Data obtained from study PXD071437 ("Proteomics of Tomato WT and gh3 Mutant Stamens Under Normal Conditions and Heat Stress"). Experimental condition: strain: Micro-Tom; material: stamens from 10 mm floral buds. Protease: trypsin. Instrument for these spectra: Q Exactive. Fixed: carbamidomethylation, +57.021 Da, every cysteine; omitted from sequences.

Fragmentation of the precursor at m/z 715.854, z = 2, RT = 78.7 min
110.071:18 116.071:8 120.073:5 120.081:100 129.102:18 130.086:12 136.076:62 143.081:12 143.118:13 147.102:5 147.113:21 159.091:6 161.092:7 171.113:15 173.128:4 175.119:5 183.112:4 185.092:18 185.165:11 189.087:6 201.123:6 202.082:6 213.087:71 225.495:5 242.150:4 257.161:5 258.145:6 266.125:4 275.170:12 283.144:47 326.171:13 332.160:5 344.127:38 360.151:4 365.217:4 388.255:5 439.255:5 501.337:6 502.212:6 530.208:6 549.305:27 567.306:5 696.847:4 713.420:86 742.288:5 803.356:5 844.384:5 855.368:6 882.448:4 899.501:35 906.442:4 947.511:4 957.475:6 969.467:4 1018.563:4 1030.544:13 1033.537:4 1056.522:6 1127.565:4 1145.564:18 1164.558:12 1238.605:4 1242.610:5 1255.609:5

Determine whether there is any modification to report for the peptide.
The answer is no.

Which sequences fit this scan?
{"STPDMWPDLIQK": "99%"}

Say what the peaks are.
y1-H2O at 129.102 | y1-NH3 at 130.086 | y1 at 147.113 | Imm-W at 159.091 | a2 at 161.092 | b2 at 189.087 | y2-H2O at 257.161 | a3 at 258.145 | y2 at 275.170 | internal PDL at 326.171 | internal PDM at 344.127 | y3 at 388.255 | internal PDLI at 439.255 | y4 at 501.337 | internal PDMW at 530.208 | y6 at 713.420 | internal PDMWPD at 742.288 | y7 at 899.501 | y8 at 1030.544 | y9-H2O at 1127.565 | y9 at 1145.564 | y10 at 1242.610
Looks chimeric with: FYNSEIHQASFCLPSFAK (3+, m/z 716.01): y3 at 365.217 | y5 at 549.305 | y9 at 1056.522 | y11 at 1255.609